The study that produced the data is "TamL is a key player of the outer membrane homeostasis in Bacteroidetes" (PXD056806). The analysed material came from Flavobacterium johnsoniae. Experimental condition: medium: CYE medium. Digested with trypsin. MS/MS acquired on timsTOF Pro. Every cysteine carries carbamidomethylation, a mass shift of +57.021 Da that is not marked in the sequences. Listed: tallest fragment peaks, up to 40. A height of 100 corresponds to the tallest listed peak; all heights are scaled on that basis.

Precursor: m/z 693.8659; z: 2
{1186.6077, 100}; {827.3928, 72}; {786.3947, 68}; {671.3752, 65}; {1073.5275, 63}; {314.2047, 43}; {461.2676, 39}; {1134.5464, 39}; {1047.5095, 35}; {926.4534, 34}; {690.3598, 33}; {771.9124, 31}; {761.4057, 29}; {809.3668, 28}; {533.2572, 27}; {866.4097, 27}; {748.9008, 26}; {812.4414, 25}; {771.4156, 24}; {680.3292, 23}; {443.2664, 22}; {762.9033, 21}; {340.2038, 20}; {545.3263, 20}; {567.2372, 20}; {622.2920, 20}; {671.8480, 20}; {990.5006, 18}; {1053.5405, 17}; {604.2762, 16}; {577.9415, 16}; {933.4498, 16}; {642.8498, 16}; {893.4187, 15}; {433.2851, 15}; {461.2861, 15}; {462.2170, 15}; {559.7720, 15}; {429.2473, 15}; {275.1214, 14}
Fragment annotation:
y4+ 462.2170
y5+ 533.2572
y6+ 680.3292
y7+ 827.3928
y8+ 926.4534
y9+ 1073.5275
y10+ 1186.6077
b3+ 314.2047
b4+ 461.2676
y7-H2O+ 809.3668
b4-H2O+ 443.2664
Proposed peptides:
1. SILFVFFAGEEK (near certain)
Modifications: none | Formula: C68H99N13O18 | Mass error: -4.2 ppm | Intensity explained: 40% | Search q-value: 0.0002 | Order taken from the database: S1-I2, G9-K12
Probably co-isolated: EKESELKVNQVGLSVSGGFDYFITK (4+, m/z 694.36): y5+ 671.3752, y6+ 786.3947, y9+ 1047.5095, y10+ 1134.5464